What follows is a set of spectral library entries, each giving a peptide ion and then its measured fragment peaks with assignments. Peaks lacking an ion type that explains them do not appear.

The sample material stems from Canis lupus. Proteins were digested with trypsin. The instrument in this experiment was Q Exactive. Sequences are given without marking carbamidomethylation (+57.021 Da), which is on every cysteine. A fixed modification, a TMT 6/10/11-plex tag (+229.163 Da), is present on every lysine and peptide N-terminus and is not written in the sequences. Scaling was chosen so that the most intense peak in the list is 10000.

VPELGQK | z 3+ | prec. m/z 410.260
<pre>
101.071: 775 "Q immonium"
102.055: 186 "E immonium"
143.118: 118 "int LG-CO"
171.113: 341 "int LG"
186.088: 678 "int GQ"
199.108: 402 "int PE-CO"
227.103: 400 "int PE"
230.170: 4563 "intact tag"
244.157: 1713 "y2-NH3²⁺"
252.669: 208 "y2²⁺"
272.668: 400 "y3-NH3²⁺"
301.244: 2245 "a1"
329.239: 9395 "b1"
359.251: 146 "y1-NH3"
376.276: 8027 "y1"
426.292: 425 "b2"
486.322: 266 "y2-H2O"
487.308: 1726 "y2-NH3"
504.335: 2114 "y2"
527.339: 2017 "a3"
544.329: 1532 "y3-NH3"
555.334: 10000 "b3"
561.356: 4326 "y3"
640.425: 320 "a4"
650.404: 108 "b4-H2O"
668.419: 651 "b4"
674.439: 298 "y4"
725.440: 451 "b5"
</pre>
Match confidence: 99%